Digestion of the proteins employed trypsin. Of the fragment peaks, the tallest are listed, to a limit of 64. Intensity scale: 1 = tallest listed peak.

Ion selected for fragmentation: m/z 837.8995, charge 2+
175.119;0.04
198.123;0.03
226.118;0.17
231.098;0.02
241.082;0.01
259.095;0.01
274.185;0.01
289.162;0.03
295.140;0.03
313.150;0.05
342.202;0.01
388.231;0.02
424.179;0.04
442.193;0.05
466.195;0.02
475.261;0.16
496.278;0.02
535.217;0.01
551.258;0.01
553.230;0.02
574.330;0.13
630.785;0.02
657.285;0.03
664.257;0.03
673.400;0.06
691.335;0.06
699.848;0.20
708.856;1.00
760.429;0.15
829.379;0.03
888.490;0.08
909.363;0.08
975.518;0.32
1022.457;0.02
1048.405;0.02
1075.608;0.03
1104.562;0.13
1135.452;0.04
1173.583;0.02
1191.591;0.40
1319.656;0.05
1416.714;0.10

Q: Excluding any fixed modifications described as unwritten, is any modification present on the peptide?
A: No modification to report.

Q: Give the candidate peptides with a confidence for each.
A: EEPQSESQSVVSNVR (confident)

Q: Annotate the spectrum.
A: 175.119 (y1), 198.123 (internal PQ-CO), 226.118 (internal PQ), 231.098 (a2), 241.082 (b2-H2O), 259.095 (b2), 274.185 (y2), 295.140 (internal PQS-H2O), 313.150 (internal PQS), 388.231 (y3), 442.193 (internal EPQS), 466.195 (b4-H2O), 475.261 (y4), 553.230 (b5-H2O), 574.330 (y5), 657.285 (internal PQSESQ), 673.400 (y6), 699.848 (y13-H2O++), 708.856 (y13++), 760.429 (y7), 829.379 (precursor-NH3++), 888.490 (y8), 975.518 (y9), 1104.562 (y10), 1173.583 (y11-H2O), 1191.591 (y11), 1319.656 (y12), 1416.714 (y13)

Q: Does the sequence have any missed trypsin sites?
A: Zero.

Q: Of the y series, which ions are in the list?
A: y1, y2, y3, y4, y5, y6, y7, y8, y9, y10, y11, y12 and y13.

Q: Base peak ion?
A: You are looking at y13++ at m/z 708.856, which corresponds to the last 13 residues (PQSESQSVVSNVR), charge 2+.

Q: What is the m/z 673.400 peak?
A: m/z 673.400: y6, the last 6 residues (VVSNVR), charge 1+.